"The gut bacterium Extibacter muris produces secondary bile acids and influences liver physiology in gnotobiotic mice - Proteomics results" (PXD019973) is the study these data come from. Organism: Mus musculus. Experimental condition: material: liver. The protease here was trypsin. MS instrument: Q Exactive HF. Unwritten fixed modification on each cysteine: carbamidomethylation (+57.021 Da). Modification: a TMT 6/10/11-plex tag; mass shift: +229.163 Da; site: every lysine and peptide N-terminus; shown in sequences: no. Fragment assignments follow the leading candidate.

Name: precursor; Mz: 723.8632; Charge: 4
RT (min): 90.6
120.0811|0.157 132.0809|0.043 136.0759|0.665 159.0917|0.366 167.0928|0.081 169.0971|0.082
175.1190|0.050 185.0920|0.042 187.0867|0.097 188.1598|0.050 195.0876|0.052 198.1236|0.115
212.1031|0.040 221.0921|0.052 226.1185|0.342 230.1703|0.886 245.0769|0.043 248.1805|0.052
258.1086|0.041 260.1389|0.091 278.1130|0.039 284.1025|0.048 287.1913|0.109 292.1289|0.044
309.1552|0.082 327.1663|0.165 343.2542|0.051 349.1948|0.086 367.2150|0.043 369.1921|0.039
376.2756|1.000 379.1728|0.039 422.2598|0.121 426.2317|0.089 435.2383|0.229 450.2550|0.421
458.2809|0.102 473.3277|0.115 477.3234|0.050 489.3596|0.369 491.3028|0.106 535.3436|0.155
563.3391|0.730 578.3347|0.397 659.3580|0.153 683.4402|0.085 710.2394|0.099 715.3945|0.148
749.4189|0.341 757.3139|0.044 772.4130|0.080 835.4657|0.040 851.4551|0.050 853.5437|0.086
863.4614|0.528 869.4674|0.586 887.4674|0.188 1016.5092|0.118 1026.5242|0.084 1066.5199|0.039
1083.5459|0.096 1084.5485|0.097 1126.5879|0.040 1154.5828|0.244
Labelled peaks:
136.08	imm Y
159.09	imm W
167.09	int GH-28
195.09	int GH
198.12	int PQ-28
221.09	int YG
226.12	int PQ
230.17	tag ion
245.08	int ED
278.11	int NY
287.19	b1
292.13	int YGA
309.16	int PQT-18
327.17	int PQT
349.19	y4-18(2+)
376.28	y1
379.17	int PGHS
422.26	a2
426.23	y6-18(2+)
435.24	y6(2+)
450.26	b2
491.30	y2
535.34	a3
563.34	b3
578.33	y3
715.39	y4
749.42	b4
757.31	int PQTWED
772.41	y5
835.47	a5
851.46	y6-18
863.46	b5
869.47	y6
1026.52	b6
1066.52	b7-17
1083.55	b7
1084.55	b7 isotope
1126.59	a8
1154.58	b8
Peptide: GYIWNYGAIPQTWEDPGHSDK, 0.99
Elemental formula: C128[13C]8H192N30[15N]2O38 | Monoisotopic mass: 2891.4284 Da | Species: Mus musculus
Probably co-isolated: IDSNLDELSVGLGHLK, charge 3, m/z 723.42; its peaks: b2 458.28, y2 489.36, b4 659.36, y4 683.44, y6 853.54, b6 887.47, b7 1016.51